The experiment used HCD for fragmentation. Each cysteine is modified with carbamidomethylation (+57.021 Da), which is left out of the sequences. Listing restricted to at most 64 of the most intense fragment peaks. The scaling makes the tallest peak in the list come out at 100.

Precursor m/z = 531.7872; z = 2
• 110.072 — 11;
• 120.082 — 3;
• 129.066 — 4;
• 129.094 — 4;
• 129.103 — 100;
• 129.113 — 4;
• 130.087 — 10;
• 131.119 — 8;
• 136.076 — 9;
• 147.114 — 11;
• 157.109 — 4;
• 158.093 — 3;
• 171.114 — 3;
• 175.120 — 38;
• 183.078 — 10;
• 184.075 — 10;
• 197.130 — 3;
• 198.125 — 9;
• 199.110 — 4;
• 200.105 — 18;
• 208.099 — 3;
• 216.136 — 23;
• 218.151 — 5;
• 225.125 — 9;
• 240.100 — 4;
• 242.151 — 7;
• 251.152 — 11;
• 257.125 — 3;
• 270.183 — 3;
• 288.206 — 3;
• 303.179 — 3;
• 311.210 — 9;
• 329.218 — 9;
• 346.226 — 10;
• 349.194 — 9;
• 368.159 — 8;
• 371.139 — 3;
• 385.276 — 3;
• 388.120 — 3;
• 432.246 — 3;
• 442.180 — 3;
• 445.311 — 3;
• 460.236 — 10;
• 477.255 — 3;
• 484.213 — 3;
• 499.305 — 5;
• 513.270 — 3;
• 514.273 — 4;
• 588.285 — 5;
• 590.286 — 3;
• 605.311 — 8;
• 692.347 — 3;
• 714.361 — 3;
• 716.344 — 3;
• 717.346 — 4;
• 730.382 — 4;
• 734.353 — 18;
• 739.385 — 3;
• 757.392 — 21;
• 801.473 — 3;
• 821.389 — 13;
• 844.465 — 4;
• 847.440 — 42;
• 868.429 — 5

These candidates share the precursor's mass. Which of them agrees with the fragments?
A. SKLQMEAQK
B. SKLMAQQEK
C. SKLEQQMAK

C

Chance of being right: 99%
Annotated peaks: y1-H2O at 129.10; y1-NH3 at 130.09; y1 at 147.11; b2-H2O at 198.13; b2-NH3 at 199.11; b2 at 216.14; y2 at 218.15; b3-H2O at 311.21; b3 at 329.22; y3 at 349.19; y4 at 477.26; y5-NH3 at 588.29; y5 at 605.31; y6-H2O at 716.34; y6 at 734.35; y7 at 847.44